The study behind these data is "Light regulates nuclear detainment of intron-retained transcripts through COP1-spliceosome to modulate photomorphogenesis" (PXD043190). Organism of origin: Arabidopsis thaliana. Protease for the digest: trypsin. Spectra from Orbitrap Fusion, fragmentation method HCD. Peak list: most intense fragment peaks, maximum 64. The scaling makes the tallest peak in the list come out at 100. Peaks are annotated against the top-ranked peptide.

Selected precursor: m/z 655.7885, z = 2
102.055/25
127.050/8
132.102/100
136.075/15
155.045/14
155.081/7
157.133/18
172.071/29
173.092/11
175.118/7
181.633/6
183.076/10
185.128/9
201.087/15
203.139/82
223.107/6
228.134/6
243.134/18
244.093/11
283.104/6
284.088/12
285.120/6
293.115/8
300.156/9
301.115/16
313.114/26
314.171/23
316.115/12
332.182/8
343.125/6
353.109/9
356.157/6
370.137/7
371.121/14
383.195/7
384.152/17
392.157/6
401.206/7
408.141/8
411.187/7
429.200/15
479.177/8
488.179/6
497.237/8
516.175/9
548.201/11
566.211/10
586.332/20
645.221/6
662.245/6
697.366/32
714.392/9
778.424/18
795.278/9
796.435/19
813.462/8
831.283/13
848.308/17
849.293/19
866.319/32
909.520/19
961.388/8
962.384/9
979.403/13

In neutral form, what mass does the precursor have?
The value is 1309.562 Da, the product of (m/z − 1.00728) and 2.

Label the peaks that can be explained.
132.102 [y1] | 203.139 [y2] | 332.182 [y3] | 172.071 [b2] | 301.115 [b3] | 795.278 [b7] | 866.319 [b8] | 979.403 [b9] | 185.128 [y2-H2O] | 314.171 [y3-H2O] | 155.045 [b2-NH3] | 283.104 [b3-H2O] | 284.088 [b3-NH3] | 370.137 [b4-H2O] | 371.121 [b4-NH3] | 662.245 [b6-H2O] | 848.308 [b8-H2O] | 849.293 [b8-NH3] | 961.388 [b9-H2O] | 962.384 [b9-NH3] | 173.092 [internal EA-CO] | 183.076 [internal EA-H2O] | 201.087 [internal EA] | 243.134 [internal IE] | 244.093 [internal NE] | 293.115 [internal YE] | 300.156 [internal DAI] | 316.115 [internal EDA] | 408.141 [internal YED] | 429.200 [internal EDAI] | 479.177 [internal YEDA] | 102.055 [imm. E] | 136.075 [imm. Y]

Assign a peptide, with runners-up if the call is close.
1. GNESYEDAIEAL (0.99)

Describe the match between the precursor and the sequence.
The theoretical m/z is 655.7910, which gives an error of -3.8 ppm.

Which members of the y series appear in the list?
y1, y2 and y3.